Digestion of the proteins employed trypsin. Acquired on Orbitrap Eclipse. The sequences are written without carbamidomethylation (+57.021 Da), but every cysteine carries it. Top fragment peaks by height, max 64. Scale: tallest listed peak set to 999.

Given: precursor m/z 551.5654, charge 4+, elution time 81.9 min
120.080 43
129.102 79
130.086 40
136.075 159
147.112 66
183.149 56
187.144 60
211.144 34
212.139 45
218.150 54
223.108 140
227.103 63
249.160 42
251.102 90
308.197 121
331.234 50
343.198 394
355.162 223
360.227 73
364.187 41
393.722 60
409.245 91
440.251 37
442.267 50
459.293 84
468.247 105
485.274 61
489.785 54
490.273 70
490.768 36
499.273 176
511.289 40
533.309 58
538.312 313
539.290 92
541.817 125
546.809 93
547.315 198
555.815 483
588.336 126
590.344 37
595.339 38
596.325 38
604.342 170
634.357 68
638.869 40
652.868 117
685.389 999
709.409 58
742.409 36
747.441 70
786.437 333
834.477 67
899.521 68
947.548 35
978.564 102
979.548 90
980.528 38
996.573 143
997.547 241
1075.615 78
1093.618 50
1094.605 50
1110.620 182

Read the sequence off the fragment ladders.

The precursor appears at m/z 551.5654 with charge 4+; its neutral mass is 2202.232 Da.

In the y series, reading runs from the C-terminus and begins at water plus a proton (19.018):
y1 147.112: +128.094 = K
y2 218.150: +71.038 = A
y3 331.234: +113.084 = L/I
y4 459.293: +128.059 = Q
y5 588.336: +129.043 = E
y6 685.389: +97.053 = P
y7 786.437: +101.048 = T
y8 899.521: +113.084 = L/I
y9 996.573: +97.052 = P
y10 1093.618: +97.045 = P
The gap from the last y ion to the whole peptide (MH+) is 1109.62, which corresponds to an unread stretch

b-ion series, N-terminus onward, starting at 1.007 (a proton):
b? 533.309: +532.302 = an unread stretch
b? 634.357: +101.048 = T
b? 747.441: +113.084 = L/I
b? 834.477: +87.036 = S
b? 1110.620: +276.143 = a gap that could be L/I + Y

These singly charged ions give only part of the sequence: <532.302>TLS<276.143>PPLTPEQLAK. Mass does not tell L from I, so L stands for either.

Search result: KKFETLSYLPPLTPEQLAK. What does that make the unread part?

532.302: KKFE, 532.301 by calculation
276.143: YL, 276.147 by calculation
Calculated mass 2202.230 Da; observed 2202.232 Da.

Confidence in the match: 0.99
Ions assigned:
120.080: Imm-F
129.102: b2++
130.086: y1-NH3
136.075: Imm-Y
147.112: y1
183.149: int LP-CO
211.144: int LP
218.150: y2
223.108: int SY-CO
227.103: int PE
251.102: int SY
308.197: int LPP
331.234: y3
343.198: y6++
355.162: int PEQ
364.187: int LSY
393.722: y7++
409.245: int PPLT
442.267: y4-NH3
459.293: y4
468.247: int PEQL
489.785: y9-H2O++
499.273: b8++
533.309: b4
538.312: y10-H2O++
546.809: b9-H2O++
547.315: y10++
555.815: b9++
588.336: y5
595.339: b10-H2O++
604.342: b10++
634.357: b5
652.868: b11++
685.389: y6
709.409: b12++
747.441: b6
786.437: y7
834.477: b7
899.521: y8
978.564: y9-H2O
979.548: y9-NH3
996.573: y9
1075.615: y10-H2O
1093.618: y10
1110.620: b9